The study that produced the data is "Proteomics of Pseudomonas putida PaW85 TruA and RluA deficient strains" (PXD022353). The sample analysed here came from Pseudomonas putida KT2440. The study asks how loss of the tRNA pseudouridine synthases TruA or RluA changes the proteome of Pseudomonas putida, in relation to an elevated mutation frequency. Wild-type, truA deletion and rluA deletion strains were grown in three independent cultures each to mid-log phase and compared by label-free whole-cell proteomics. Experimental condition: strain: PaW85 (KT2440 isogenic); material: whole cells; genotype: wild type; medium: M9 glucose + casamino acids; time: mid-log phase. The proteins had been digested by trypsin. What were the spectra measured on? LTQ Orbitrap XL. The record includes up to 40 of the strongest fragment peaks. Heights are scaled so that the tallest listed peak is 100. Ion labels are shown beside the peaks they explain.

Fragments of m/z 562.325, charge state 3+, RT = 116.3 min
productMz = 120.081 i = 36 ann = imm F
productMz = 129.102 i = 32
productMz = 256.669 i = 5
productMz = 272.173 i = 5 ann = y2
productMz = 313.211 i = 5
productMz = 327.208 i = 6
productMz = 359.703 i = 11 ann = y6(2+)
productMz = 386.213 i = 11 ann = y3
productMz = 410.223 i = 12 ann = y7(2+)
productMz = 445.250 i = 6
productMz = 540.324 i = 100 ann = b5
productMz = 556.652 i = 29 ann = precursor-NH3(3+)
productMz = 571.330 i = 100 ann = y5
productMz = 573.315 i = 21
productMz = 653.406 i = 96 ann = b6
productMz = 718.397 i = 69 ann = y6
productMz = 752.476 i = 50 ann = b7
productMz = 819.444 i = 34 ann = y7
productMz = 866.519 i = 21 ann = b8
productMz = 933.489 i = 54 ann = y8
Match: GRLNVLVNTFGKNPR, probability 99%
PTMs: none
Elemental formula: C74H125N25O20
Matched intensity: 89%
Bonds covered: 8 of 14
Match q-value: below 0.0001
Protein's organism: Pseudomonas putida
Order not shown by the fragments: G1-V5, G11-K12, P14-R15